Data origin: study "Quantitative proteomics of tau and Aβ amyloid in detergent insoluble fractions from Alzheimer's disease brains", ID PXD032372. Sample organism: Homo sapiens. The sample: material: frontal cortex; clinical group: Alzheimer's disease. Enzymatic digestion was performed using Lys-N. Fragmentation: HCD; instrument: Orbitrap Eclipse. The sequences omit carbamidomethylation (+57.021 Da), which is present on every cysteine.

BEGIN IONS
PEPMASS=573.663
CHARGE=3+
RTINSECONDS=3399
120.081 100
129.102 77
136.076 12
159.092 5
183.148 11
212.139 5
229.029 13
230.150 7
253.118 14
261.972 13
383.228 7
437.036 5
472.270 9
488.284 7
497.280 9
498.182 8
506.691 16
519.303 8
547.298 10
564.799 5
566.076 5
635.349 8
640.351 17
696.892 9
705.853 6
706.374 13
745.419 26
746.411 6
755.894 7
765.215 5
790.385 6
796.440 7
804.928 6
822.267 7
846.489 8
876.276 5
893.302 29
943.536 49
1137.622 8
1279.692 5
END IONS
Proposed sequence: KTPIAAGHPSMNLLLR
Confidence: probable, 90%
Modified residues: none | Chemical formula: C76H131N23O20S | Explained intensity: 30% | Protein match: Isocitrate dehydrogenase [NAD] subunit alpha, mitochondrial (IDH3A, P50213) | Residues: 100-115 | Species: Homo sapiens | Observed mass: 1717.967 Da | Order not fixed by the main ion series: K1-T2, G7-H8, S10-R16
Matched peaks:
943.536: y_8
745.419: y_14^2+
640.351: y_12^2+
547.298: int PIAAGH
497.280: y_14^3+
472.270: y_8^2+
696.892: y_13^2+
846.489: y_7
1137.622: y_10
383.228: int TPIA
230.150: b_2
1279.692: y_12
212.139: b_2-H2O